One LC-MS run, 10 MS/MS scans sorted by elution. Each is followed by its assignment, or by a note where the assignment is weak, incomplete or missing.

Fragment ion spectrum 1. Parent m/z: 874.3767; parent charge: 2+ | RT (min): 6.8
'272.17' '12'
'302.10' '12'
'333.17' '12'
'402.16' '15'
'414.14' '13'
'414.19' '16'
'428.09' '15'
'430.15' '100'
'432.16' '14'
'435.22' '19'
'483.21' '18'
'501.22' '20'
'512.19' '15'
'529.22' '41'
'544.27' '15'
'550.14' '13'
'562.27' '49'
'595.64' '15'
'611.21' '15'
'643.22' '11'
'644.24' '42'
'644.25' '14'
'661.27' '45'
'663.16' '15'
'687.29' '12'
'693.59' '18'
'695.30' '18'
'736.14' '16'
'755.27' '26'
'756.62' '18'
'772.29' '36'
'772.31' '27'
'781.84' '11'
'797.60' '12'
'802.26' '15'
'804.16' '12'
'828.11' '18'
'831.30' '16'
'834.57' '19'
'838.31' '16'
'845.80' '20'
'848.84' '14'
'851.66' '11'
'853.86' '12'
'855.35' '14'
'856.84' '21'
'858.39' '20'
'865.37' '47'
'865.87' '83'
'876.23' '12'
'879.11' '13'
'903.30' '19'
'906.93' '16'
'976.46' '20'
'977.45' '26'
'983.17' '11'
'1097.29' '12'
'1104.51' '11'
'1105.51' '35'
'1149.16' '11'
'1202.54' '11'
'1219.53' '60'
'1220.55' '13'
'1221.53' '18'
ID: ADDQVDQTPSEQTEGK - very likely
Elemental formula: C69H110N20O33; Mass error: -8.9 ppm; Observed mass: 1746.739 Da
Ion assignments:
- 333.17: y3 +EGK
- 562.27: y5 +QT
- 976.46: y9
- 1104.51: y10 +Q
- 1219.53: y11 +D
- 302.10: b3 +ADD
- 430.15: b4 +Q
- 529.22: b5 +V
- 644.25: b6 +D
- 772.31: b7 +Q
- 544.27: y5-18
- 858.39: y8-17
- 1202.54: y11-17
- 512.19: b5-17
- 755.27: b7-17
- 855.35: b8-18
- 402.16: a4
- 865.37: precursor-18^2+
- 865.87: precursor-17^2+
- 414.19: int(QTPS)

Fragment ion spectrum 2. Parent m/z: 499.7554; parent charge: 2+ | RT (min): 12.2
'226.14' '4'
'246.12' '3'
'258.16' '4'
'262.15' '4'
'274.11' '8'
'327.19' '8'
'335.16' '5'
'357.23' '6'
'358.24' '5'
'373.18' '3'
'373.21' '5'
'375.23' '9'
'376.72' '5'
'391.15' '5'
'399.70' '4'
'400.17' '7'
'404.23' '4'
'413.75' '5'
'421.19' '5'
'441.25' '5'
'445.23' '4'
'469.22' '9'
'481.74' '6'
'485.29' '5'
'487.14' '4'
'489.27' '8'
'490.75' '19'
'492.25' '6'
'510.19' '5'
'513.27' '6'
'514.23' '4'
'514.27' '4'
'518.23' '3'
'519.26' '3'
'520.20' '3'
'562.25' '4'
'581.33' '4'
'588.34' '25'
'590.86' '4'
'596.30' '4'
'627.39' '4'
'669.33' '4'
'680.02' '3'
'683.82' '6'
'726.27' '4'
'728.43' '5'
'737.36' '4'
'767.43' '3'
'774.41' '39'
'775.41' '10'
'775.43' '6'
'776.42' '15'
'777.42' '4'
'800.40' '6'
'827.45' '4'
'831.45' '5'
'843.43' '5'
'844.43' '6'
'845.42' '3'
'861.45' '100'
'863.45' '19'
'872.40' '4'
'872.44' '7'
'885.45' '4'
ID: HSWVNLSR - near certain
Elemental formula: C44H67N15O12; Mass error: -13.1 ppm; Observed mass: 997.496 Da
Ion assignments:
- 262.15: y2 +SR
- 375.23: y3 +L
- 489.27: y4 +N
- 588.34: y5 +V
- 774.41: y6 +W
- 861.45: y7 +S
- 737.36: b6
- 843.43: y7-18
- 844.43: y7-17
- 490.75: precursor-18^2+
- 274.11: int(SW)
- 373.18: int(SWV)

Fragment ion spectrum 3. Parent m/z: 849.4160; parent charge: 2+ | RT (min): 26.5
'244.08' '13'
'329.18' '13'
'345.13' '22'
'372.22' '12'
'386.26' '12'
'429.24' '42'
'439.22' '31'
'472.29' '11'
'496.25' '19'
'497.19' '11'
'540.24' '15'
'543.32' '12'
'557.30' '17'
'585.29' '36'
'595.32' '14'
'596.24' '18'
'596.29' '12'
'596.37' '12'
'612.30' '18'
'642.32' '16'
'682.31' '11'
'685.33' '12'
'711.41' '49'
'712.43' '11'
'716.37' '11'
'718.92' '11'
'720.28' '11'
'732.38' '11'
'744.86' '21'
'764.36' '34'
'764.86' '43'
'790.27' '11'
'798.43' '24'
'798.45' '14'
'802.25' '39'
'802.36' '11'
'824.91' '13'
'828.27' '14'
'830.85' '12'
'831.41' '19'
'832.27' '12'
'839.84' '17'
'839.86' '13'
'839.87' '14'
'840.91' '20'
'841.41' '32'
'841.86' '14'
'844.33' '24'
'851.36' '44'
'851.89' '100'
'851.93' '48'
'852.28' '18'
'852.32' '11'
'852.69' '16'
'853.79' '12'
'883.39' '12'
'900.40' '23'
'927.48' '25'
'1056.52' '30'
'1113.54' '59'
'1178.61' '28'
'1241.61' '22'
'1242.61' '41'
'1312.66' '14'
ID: GLGTGAGAGEESPAASLPR - near certain
Elemental formula: C70H116N22O27; Mass error: -12.1 ppm; Observed mass: 1696.817 Da
Ion assignments:
- 472.29: y4
- 543.32: y5 +A
- 711.41: y7 +PA
- 798.45: y8 +S
- 927.48: y9 +E
- 1056.52: y10 +E
- 1113.54: y11 +G
- 1241.61: y13 +GA
- 685.33: y15^2+ +GA
- 764.36: y17^2+ +GT
- 329.18: b4
- 585.29: b8
- 642.32: b9 +G
- 900.40: b11 +EE
- 612.30: y13-18^2+
- 439.22: b6-18
- 496.25: b7-18
- 557.30: a8
- 840.91: precursor-17^2+
- 764.86: y17^2+ isotope
- 841.41: precursor-17^2+ isotope

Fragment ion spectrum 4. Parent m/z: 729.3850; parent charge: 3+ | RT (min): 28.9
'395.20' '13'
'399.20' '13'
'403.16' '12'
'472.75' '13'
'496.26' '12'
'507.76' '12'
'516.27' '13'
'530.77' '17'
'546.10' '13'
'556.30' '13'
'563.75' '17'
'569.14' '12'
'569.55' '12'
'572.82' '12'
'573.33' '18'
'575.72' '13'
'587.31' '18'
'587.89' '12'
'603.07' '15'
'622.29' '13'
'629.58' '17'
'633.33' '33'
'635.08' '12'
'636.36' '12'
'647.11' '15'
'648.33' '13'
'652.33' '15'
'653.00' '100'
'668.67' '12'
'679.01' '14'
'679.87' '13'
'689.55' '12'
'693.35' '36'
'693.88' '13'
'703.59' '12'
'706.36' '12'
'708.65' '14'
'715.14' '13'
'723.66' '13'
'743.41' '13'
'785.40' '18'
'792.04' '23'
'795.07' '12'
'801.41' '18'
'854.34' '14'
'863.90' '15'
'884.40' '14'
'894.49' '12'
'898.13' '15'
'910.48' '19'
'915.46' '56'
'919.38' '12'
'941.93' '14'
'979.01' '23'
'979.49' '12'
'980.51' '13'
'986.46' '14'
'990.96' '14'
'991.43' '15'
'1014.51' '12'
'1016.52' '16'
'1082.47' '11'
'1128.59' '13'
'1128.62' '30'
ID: TKHELEALHLVNQEALNAR - very likely
Elemental formula: C94H156N30O30; Mass error: -12.4 ppm; Observed mass: 2185.133 Da
Ion assignments:
- 801.41: y7
- 915.46: y8 +N
- 1014.51: y9 +V
- 507.76: y9^2+
- 910.48: y16^2+
- 979.01: y17^2+ +H
- 653.00: y17^3+
- 496.26: b4
- 636.36: b11^2+

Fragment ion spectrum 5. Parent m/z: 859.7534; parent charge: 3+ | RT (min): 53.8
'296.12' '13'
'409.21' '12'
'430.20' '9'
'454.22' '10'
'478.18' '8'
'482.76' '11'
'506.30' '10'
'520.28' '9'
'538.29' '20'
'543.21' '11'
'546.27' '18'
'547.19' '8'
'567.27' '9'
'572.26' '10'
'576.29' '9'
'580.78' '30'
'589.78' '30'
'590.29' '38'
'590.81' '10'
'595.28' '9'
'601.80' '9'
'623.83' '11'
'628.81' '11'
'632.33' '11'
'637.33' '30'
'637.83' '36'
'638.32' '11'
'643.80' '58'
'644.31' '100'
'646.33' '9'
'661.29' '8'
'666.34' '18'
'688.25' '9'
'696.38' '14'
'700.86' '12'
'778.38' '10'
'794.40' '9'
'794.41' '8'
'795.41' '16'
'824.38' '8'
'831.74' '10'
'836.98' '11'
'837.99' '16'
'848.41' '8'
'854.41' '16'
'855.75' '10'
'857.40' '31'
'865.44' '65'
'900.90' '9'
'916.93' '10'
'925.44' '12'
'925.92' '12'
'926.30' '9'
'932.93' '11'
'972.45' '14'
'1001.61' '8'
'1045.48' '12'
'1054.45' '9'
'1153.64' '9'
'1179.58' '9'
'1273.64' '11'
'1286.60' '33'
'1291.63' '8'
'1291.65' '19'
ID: LSHSIQQAPESLPFANEYLNYR - very likely
Elemental formula: C116H173N31O36; Mass error: -10.7 ppm; Observed mass: 2576.238 Da
Ion assignments:
- 857.40: y6
- 595.28: y9^2+ +FAN
- 1286.60: y10 +P
- 643.80: y10^2+
- 538.29: b5
- 666.34: b6 +Q
- 794.41: b7 +Q
- 865.44: b8 +A
- 546.27: b10^2+ +PE
- 589.78: b11^2+ +S
- 1291.65: b12 +L
- 646.33: b12^2+
- 925.44: b17^2+
- 848.41: y14-17^2+
- 520.28: b5-18
- 580.78: b11-18^2+
- 1273.64: b12-18
- 637.33: b12-18^2+
- 916.93: b17-17^2+
- 637.83: b12-18^2+ isotope

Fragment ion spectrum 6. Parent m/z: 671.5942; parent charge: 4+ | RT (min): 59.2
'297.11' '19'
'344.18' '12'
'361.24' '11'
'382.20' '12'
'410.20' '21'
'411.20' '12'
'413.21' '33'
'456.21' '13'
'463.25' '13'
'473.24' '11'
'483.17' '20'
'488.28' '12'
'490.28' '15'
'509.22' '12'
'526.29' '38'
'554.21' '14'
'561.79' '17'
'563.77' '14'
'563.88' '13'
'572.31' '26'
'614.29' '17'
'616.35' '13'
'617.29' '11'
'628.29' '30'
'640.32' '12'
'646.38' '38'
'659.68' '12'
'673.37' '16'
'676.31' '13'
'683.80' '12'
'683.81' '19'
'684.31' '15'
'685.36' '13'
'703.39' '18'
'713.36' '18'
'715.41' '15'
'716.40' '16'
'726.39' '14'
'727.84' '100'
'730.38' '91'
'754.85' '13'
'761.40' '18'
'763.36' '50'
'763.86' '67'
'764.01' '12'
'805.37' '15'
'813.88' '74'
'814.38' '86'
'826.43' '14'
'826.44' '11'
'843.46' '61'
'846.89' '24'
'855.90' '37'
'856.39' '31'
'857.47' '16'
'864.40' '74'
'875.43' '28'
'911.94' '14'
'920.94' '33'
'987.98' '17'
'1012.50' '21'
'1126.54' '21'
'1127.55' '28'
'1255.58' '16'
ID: VQGQLFGILTTAAQEGGHNDGVETIK - near certain
Elemental formula: C116H187N33O40; Mass error: -5.1 ppm; Observed mass: 2682.348 Da
Ion assignments:
- 361.24: y3 +TIK
- 490.28: y4 +E
- 646.38: y6 +GV
- 761.40: y7 +D
- 875.43: y8 +N
- 1012.50: y9 +H
- 1126.54: y11 +GG
- 563.77: y11^2+
- 1255.58: y12 +E
- 628.29: y12^2+
- 727.84: y14^2+ +AQ
- 763.36: y15^2+ +A
- 813.88: y16^2+ +T
- 864.40: y17^2+ +T
- 920.94: y18^2+ +L
- 413.21: b4
- 526.29: b5 +L
- 673.37: b6 +F
- 730.38: b7 +G
- 843.46: b8 +I
- 683.81: y13-17^2+
- 754.85: y15-17^2+
- 805.37: y16-17^2+
- 855.90: y17-17^2+
- 911.94: y18-18^2+
- 1127.55: y22-17^2+
- 713.36: b7-17
- 826.44: b8-17
- 344.18: int(ETI)
- 763.86: y15^2+ isotope
- 814.38: y16^2+ isotope

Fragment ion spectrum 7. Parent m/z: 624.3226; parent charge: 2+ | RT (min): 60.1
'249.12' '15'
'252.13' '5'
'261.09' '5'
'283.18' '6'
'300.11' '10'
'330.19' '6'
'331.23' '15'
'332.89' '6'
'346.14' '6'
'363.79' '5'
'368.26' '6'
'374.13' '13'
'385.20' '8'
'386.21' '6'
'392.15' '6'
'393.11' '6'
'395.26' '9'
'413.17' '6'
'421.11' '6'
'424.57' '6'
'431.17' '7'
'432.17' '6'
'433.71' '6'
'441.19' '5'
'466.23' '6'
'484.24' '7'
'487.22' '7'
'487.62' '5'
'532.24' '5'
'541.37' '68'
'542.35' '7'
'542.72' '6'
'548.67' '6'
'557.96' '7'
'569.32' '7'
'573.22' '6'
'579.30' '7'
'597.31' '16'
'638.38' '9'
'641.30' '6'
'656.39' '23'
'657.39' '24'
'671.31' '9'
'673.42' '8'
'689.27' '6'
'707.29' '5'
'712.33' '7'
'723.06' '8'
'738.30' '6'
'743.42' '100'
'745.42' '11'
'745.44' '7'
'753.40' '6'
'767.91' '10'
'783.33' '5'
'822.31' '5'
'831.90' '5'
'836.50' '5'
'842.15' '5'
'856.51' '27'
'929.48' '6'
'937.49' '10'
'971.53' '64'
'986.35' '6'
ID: EFDLSDPLALK - near certain
Elemental formula: C57H90N12O19; Mass error: -11.1 ppm; Observed mass: 1246.631 Da
Ion assignments:
- 331.23: y3 +ALK
- 541.37: y5 +PL
- 656.39: y6 +D
- 743.42: y7 +S
- 856.51: y8 +L
- 971.53: y9 +D
- 392.15: b3 +EFD
- 707.29: b6 +LSD
- 638.38: y6-18
- 374.13: b3-18
- 487.22: b4-18
- 689.27: b6-18
- 249.12: a2
- 300.11: int(SDP)
- 395.26: int(PLAL)
- 431.17: int(DLSD)

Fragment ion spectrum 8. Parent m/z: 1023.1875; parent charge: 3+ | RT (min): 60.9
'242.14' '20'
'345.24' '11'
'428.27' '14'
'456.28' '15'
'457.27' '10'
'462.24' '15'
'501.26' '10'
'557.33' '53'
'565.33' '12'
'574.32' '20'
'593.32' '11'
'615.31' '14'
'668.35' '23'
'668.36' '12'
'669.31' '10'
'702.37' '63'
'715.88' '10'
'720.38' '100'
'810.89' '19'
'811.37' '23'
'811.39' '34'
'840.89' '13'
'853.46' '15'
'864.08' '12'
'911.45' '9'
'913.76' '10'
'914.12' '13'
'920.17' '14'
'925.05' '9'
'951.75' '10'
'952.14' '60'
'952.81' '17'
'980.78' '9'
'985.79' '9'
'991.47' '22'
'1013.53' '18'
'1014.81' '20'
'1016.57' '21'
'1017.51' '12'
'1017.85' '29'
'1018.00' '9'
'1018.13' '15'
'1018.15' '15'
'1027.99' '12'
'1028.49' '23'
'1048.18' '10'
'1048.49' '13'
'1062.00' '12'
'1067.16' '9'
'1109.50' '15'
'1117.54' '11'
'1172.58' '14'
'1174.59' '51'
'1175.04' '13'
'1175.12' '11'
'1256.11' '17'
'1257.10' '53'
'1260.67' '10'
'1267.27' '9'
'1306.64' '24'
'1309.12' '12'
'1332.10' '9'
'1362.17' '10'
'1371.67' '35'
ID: TLLQTYPVVSMTLPQTYSASTTTTTPHK - toss-up
Observed mass: 3066.541 Da
Ion assignments:
- 810.89: y15^2+
- 1174.59: y22^2+
- 1256.11: y23^2+ +Y
- 1306.64: y24^2+ +T
- 914.12: y25^3+ +Q
- 456.28: b4
- 557.33: b5 +T
- 720.38: b6 +Y
- 1117.54: y21-17^2+
- 1362.17: y25-17^2+
- 702.37: b6-18
- 1017.51: precursor-17^3+
- 811.39: y15^2+ isotope
- 1017.85: precursor-17^3+ isotope

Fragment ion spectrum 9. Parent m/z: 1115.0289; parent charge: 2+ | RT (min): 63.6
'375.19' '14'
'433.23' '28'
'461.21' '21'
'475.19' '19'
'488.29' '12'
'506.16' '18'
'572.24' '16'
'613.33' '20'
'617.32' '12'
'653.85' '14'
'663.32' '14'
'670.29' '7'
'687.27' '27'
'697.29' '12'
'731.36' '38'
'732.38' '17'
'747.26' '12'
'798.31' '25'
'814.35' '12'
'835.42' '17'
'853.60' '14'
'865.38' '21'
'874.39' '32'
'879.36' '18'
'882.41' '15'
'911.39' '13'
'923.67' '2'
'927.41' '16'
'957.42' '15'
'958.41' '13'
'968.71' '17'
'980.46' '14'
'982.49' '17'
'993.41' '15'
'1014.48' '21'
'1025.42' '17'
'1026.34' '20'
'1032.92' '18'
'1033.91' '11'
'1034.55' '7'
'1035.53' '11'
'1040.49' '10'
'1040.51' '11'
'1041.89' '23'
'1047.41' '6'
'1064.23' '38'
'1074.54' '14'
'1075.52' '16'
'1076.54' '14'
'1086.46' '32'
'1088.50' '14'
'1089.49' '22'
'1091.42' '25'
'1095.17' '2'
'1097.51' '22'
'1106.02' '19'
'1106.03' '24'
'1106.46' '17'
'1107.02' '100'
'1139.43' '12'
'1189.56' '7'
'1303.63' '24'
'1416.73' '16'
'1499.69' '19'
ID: QNSNNQQIIDTLENELAER - very likely
Elemental formula: C90H149N29O37; Mass error: -10.6 ppm; Observed mass: 2228.043 Da
Ion assignments:
- 375.19: y3 +AER
- 488.29: y4 +L
- 617.32: y5 +E
- 731.36: y6 +N
- 1074.54: y9 +TLE
- 1189.56: y10 +D
- 814.35: b7
- 927.41: b8 +I
- 1040.51: b9 +I
- 1106.03: precursor-18^2+

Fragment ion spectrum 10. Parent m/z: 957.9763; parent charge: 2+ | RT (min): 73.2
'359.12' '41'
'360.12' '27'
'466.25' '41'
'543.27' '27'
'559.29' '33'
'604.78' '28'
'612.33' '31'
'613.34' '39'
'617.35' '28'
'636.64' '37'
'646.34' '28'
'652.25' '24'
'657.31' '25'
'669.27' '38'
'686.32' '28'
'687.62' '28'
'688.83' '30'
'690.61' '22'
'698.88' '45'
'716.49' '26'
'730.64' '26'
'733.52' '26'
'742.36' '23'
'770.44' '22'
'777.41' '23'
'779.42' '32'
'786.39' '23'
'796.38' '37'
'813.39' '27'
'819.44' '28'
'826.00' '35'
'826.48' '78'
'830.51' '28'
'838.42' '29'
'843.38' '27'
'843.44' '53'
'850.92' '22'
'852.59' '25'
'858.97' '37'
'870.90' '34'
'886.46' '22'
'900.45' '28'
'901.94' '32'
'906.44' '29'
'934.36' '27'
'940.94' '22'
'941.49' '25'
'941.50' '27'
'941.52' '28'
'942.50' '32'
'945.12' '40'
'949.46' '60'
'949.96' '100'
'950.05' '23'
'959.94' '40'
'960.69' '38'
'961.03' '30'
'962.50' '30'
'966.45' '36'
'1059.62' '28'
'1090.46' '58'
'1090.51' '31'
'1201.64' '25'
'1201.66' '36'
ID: NDEIQNFIDTLNHTLK - very likely
Elemental formula: C83H131N23O29; Mass error: -5.4 ppm; Observed mass: 1913.938 Da
Ion assignments:
- 826.48: y7
- 941.50: y8 +D
- 1201.66: y10 +FI
- 843.44: y14^2+
- 359.12: b3 +NDE

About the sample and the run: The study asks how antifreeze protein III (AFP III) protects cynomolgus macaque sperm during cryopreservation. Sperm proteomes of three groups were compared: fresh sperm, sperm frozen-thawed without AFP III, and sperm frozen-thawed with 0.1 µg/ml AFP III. Sample details: organism: Macaca fascicularis; material: sperm. The protease here was trypsin. The mass spectrometer used for acquisition was timsTOF Pro.